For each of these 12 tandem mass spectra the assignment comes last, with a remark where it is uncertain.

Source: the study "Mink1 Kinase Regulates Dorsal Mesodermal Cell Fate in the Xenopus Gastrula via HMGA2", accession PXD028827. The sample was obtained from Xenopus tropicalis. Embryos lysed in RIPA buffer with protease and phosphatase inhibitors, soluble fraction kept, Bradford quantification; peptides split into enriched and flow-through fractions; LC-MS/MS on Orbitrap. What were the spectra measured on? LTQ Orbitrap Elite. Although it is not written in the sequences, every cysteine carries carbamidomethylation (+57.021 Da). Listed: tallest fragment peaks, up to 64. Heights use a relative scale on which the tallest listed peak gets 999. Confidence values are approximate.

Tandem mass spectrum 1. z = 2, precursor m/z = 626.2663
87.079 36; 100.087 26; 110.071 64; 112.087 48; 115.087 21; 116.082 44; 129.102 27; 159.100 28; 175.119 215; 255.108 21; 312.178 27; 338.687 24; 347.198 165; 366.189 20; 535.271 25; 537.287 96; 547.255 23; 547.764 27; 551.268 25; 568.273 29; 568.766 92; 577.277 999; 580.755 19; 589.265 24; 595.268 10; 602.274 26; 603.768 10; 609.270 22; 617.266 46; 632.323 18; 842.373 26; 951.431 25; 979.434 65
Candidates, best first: {"Q[+0.9840]FS[+79.9663]DRPQHR": "99%"}
Elemental formula: C49H75N18O19P
Intensity explained: 75%
Backbone bonds with an ion: 4 of 8
Order not fixed by the main ion series: Q1-D4, P6-Q7
What each peak is:
| m/z | ion |
|---|---|
| 175.119 | y1 |
| 312.178 | y2 |
| 537.287 | y4 |
| 347.198 | y5++ |
| 338.687 | y5-NH3++ |
| 842.373 | b7-H3PO4 |
| 979.434 | b8-H3PO4 |
| 577.277 | parent-H3PO4++ |
| 617.266 | parent-H2O++ |
| 110.071 | immonium H |
| 112.087 | immonium R-NH3 |

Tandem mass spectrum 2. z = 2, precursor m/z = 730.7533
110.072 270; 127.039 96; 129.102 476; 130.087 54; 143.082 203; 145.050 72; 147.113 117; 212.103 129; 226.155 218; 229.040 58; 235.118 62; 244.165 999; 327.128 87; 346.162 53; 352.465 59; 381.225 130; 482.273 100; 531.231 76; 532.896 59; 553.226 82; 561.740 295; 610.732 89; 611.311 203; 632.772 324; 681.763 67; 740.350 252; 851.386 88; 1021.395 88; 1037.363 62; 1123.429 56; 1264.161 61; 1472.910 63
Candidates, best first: {"AAS[+79.9663]DS[+79.9663]EEETHPK": "99%"}
Elemental formula: C52H83N15O30P2
Intensity explained: 70%
Backbone bonds with an ion: 7 of 11
Species: Xenopus tropicalis
Order not fixed by the main ion series: S3-E6
What each peak is:
| m/z | ion |
|---|---|
| 147.113 | y1 |
| 244.165 | y2 |
| 381.225 | y3 |
| 482.273 | y4 |
| 611.311 | y5 |
| 740.350 | y6 |
| 143.082 | b2 |
| 129.102 | y1-H2O |
| 130.087 | y1-NH3 |
| 226.155 | y2-H2O |
| 851.386 | y7-H2O |
| 610.732 | y10-H3PO4++ |
| 212.103 | b3-H3PO4 |
| 327.128 | b4-H3PO4 |
| 681.763 | parent-H3PO4++ |
| 235.118 | HP internal |
| 110.072 | immonium H |

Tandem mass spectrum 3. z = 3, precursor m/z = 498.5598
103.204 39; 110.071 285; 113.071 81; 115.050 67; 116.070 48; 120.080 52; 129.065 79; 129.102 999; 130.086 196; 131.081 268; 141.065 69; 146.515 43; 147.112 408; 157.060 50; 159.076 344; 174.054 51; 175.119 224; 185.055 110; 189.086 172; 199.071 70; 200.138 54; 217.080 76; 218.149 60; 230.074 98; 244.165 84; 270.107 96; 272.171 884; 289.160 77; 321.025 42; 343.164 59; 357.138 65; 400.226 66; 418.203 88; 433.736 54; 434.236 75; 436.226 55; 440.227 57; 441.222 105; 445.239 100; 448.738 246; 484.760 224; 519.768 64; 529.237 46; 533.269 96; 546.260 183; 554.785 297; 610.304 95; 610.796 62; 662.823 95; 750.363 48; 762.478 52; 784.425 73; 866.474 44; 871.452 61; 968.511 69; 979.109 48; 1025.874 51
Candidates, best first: {"ASEAS[+79.9663]PSSAKPEPR": "98%"}
Elemental formula: C58H97N18O26P
Intensity explained: 36%
Backbone bonds with an ion: 6 of 13
Order not fixed by the main ion series: A1-S2, E3-S5, S8-E12
What each peak is:
| m/z | ion |
|---|---|
| 175.119 | y1 |
| 272.171 | y2 |
| 784.425 | y7 |
| 871.452 | y8 |
| 968.511 | y9 |
| 484.760 | y9++ |
| 159.076 | b2 |
| 554.785 | y11-H3PO4++ |
| 662.823 | y13-H3PO4++ |
| 141.065 | b2-H2O |
| 270.107 | b3-H2O |
| 131.081 | a2 |
| 343.164 | PSSA internal |

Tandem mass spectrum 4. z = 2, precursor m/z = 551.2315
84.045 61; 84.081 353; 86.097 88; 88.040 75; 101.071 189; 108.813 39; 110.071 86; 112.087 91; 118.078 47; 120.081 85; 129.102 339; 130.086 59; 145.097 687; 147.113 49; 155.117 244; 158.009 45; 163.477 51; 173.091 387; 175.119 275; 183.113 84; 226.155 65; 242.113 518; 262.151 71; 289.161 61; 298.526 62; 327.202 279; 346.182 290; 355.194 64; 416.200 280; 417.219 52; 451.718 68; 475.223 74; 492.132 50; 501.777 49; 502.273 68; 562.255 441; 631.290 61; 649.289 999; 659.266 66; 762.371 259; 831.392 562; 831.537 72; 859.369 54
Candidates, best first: {"TAS[+79.9663]LSSEGNR": "99%"}
Elemental formula: C39H69N14O21P
Intensity explained: 66%
Backbone bonds with an ion: 8 of 9
Species: Xenopus tropicalis
Order not fixed by the main ion series: T1-A2
What each peak is:
| m/z | ion |
|---|---|
| 175.119 | y1 |
| 289.161 | y2 |
| 346.182 | y3 |
| 475.223 | y4 |
| 562.255 | y5 |
| 649.289 | y6 |
| 762.371 | y7 |
| 173.091 | b2 |
| 831.392 | y8-H3PO4 |
| 416.200 | y8-H3PO4++ |
| 451.718 | y9-H3PO4++ |
| 242.113 | b3-H3PO4 |
| 355.194 | b4-H3PO4 |
| 145.097 | a2 |
| 84.045 | immonium E-H2O |
| 86.097 | immonium L/I |
| 112.087 | immonium R-NH3 |

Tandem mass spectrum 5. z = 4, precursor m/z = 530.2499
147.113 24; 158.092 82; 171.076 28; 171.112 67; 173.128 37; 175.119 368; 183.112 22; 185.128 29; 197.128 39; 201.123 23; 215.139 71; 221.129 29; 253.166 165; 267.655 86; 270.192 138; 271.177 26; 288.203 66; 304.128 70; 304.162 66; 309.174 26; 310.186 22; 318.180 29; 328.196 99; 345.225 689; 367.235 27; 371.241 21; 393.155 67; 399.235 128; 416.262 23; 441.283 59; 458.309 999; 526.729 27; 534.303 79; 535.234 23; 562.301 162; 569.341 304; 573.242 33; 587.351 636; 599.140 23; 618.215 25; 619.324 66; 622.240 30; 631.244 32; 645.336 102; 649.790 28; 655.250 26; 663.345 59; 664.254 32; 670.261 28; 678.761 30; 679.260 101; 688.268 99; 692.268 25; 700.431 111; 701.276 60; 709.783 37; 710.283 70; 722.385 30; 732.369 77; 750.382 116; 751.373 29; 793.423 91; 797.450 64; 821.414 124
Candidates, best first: no reliable match

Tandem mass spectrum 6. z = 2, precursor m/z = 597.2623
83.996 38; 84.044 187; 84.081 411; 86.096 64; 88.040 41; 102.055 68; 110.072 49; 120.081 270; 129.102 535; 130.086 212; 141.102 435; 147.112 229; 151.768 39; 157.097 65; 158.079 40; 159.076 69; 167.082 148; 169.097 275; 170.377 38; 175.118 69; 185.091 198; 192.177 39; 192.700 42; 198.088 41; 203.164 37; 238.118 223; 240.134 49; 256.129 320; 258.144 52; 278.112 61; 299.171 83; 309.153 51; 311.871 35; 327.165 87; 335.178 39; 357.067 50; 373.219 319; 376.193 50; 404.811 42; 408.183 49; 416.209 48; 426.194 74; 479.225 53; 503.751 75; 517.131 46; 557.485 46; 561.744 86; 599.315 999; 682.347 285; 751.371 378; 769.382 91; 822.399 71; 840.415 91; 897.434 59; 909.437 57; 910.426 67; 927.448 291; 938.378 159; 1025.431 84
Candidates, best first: {"APSAST[+79.9663]PEPTR": "90%", "APSAS[+79.9663]TPEPTR": "5%"}
The peaks do not settle the modification site.
Elemental formula: C46H77N14O21P
Intensity explained: 55%
Backbone bonds with an ion: 7 of 10
Order not fixed by the main ion series: S5-T6, P7-E8, P9-T10
What each peak is (first sequence):
| m/z | ion |
|---|---|
| 175.118 | y1 |
| 373.219 | y3 |
| 599.315 | y5 |
| 1025.431 | y9 |
| 561.744 | y10++ |
| 169.097 | b2 |
| 256.129 | b3 |
| 327.165 | b4 |
| 682.347 | y6-H3PO4 |
| 769.382 | y7-H3PO4 |
| 840.415 | y8-H3PO4 |
| 927.448 | y9-H3PO4 |
| 238.118 | b3-H2O |
| 309.153 | b4-H2O |
| 141.102 | a2 |
| 299.171 | a4 |
| 157.097 | PS-CO internal |
| 159.076 | SA internal |
| 167.082 | PS-H2O internal |
| 185.091 | PS internal |
| 84.044 | immonium E-H2O |
| 102.055 | immonium E |

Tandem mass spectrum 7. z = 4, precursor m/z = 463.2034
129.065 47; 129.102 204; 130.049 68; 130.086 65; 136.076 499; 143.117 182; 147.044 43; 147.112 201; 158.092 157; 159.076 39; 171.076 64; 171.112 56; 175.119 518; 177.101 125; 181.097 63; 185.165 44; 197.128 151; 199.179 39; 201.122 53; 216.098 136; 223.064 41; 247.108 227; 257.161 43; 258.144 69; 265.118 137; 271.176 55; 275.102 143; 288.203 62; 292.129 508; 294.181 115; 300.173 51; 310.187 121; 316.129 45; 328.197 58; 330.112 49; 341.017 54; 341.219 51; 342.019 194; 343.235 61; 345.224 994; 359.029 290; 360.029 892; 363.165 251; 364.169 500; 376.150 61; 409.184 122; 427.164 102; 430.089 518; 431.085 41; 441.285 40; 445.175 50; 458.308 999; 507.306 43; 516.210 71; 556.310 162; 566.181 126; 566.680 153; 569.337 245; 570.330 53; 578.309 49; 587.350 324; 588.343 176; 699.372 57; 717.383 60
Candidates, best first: no confident match

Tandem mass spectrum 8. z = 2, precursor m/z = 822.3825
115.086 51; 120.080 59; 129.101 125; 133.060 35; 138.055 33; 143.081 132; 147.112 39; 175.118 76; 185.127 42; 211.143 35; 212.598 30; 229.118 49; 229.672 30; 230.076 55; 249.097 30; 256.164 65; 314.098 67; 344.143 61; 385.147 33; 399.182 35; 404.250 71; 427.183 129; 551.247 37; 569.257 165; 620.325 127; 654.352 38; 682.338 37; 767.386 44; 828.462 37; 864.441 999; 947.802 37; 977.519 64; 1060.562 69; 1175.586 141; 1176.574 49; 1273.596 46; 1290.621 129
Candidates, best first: {"AALDDT[+79.9663]LPFSESGLK": "99%"}
Elemental formula: C69H111N16O28P
Intensity explained: 77%
Backbone bonds with an ion: 8 of 14
Order not fixed by the main ion series: D4-T6, S10-E11, S12-L14
What each peak is:
| m/z | ion |
|---|---|
| 147.112 | y1 |
| 404.250 | y4 |
| 620.325 | y6 |
| 767.386 | y7 |
| 864.441 | y8 |
| 977.519 | y9 |
| 143.081 | b2 |
| 256.164 | b3 |
| 129.101 | y1-H2O |
| 1060.562 | y10-H3PO4 |
| 1175.586 | y11-H3PO4 |
| 1290.621 | y12-H3PO4 |
| 569.257 | b6-H3PO4 |
| 682.338 | b7-H3PO4 |
| 115.086 | a2 |
| 185.127 | AL internal |
| 211.143 | LP internal |
| 229.118 | LD internal |
| 344.143 | LDD internal |
| 120.080 | immonium F |
| 1176.574 | y11-H3PO4 M+1 |

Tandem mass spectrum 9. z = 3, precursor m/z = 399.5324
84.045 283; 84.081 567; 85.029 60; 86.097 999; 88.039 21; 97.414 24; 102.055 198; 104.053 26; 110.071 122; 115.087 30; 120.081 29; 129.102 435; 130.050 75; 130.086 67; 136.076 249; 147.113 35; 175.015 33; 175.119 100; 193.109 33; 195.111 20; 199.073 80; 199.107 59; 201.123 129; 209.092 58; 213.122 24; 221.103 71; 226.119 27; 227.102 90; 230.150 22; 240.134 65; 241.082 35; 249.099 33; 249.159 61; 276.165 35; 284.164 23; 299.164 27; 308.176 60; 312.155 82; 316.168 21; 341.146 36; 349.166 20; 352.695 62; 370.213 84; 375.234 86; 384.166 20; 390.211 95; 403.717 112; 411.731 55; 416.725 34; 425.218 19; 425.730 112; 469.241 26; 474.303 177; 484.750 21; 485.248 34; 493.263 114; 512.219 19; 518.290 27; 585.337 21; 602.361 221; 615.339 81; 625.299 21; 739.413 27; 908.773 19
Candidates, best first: {"IYT[+79.9663]HQVVTR": "95%"}
Elemental formula: C50H82N15O17P
Intensity explained: 44%
Backbone bonds with an ion: 6 of 8
Order not fixed by the main ion series: I1-T3
What each peak is:
| m/z | ion |
|---|---|
| 175.119 | y1 |
| 276.165 | y2 |
| 375.234 | y3 |
| 474.303 | y4 |
| 602.361 | y5 |
| 739.413 | y6 |
| 370.213 | y6++ |
| 585.337 | y5-NH3 |
| 411.731 | y7-H3PO4++ |
| 493.263 | y8-H3PO4++ |
| 249.159 | a2 |
| 84.045 | immonium Q-NH3 |
| 86.097 | immonium L/I |
| 110.071 | immonium H |
| 136.076 | immonium Y |

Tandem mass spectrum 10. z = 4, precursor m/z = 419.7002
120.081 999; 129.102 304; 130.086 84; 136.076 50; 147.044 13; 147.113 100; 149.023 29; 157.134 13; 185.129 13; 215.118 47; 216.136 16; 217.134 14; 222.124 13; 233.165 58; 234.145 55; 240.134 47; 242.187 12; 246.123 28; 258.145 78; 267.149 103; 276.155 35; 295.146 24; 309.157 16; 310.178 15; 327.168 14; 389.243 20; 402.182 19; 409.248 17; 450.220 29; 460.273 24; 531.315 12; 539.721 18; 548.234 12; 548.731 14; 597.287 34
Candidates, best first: unassigned

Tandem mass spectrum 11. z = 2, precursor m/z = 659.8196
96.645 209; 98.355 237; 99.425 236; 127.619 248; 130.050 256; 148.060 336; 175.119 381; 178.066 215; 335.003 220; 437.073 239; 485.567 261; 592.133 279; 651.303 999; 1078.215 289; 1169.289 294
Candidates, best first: unidentified

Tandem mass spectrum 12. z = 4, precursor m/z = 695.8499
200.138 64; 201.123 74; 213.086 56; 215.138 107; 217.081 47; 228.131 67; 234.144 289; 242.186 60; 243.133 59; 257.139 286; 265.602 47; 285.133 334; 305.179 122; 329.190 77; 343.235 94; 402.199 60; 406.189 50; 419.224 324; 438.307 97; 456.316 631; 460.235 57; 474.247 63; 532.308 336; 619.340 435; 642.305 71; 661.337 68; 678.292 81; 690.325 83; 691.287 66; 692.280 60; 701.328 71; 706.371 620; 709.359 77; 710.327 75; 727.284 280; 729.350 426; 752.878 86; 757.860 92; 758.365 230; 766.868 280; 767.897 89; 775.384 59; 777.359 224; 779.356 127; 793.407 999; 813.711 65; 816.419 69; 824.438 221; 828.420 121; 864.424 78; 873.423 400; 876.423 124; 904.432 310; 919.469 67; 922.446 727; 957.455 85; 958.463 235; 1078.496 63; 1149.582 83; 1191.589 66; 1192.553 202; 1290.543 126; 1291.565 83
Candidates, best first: {"TLKLPDS[+79.9663]PERDSIVGGIESSSLNASK": "95%", "TLKLPDSPERDS[+79.9663]IVGGIESSSLNASK": "5%"}
The peaks do not settle the modification site.
Elemental formula: C114H195N32O46P
Intensity explained: 63%
Backbone bonds with an ion: 15 of 25
Order not fixed by the main ion series: T1-L2, P5-S12, S25-K26
What each peak is (first sequence):
| m/z | ion |
|---|---|
| 234.144 | y2 |
| 305.179 | y3 |
| 419.224 | y4 |
| 532.308 | y5 |
| 619.340 | y6 |
| 706.371 | y7 |
| 793.407 | y8 |
| 922.446 | y9 |
| 1149.582 | y12 |
| 642.305 | y24++++ |
| 215.138 | b2 |
| 343.235 | b3 |
| 456.316 | b4 |
| 710.327 | b12++ |
| 766.868 | b13++ |
| 873.423 | b16++ |
| 402.199 | y4-NH3 |
| 904.432 | y9-H2O |
| 438.307 | b4-H2O |
| 661.337 | b12-H3PO4++ |
| 701.328 | b12-H2O++ |
| 757.860 | b13-H2O++ |
| 824.438 | b16-H3PO4++ |
| 864.424 | b16-H2O++ |
| 200.138 | LN-CO internal |
| 201.123 | SI internal |
| 213.086 | PD internal |
| 217.081 | ES internal |
| 228.131 | LN internal |
| 242.186 | LK internal |
| 243.133 | IE internal |